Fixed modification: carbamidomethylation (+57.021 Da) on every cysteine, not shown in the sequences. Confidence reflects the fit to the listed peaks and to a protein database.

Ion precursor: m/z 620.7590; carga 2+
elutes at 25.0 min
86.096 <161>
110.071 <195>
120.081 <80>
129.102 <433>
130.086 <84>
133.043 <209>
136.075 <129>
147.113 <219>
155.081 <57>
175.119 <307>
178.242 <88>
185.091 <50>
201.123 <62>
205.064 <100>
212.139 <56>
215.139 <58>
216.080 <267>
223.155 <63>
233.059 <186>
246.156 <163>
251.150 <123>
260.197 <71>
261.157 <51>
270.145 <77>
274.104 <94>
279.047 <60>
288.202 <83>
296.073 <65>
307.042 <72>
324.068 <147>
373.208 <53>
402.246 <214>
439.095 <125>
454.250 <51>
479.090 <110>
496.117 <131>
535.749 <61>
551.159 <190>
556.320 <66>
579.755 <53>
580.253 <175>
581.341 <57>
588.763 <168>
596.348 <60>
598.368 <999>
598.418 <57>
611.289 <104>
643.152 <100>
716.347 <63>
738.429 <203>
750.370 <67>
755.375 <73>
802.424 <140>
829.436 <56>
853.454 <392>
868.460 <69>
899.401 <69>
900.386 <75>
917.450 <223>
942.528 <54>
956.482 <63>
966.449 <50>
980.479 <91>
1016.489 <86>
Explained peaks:
86.096: L/I immonium
133.043: a1
175.119: y1
288.202: y2
296.073: a2
324.068: b2
373.208: y6^2
402.246: y3
439.095: b3
496.117: b4
581.341: y5-17
588.763: precursor-64^2
598.368: y5
643.152: b5
738.429: y7-64
802.424: y7
853.454: y8-64
917.450: y8
1016.489: y9-64
Match: CM[Dioxidation]DGM[Oxidation]PVNIR
Posterior probability: 90%
Precursor mass error: -0.9 ppm
Matched intensity: 46%
Cleavages seen: 7 of 9
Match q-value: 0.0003

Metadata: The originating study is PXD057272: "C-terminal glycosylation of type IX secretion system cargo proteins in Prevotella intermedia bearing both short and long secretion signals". The sample derives from Prevotella intermedia ATCC 25611 = DSM 20706. Experimental condition: strain: ATCC 25611; medium: brain-heart infusion and tryptic soy broth with hemin, vitamin K and cysteine; time: 24 h growth. Proteins were cut into peptides with trypsin. Recorded on Orbitrap Fusion Lumos.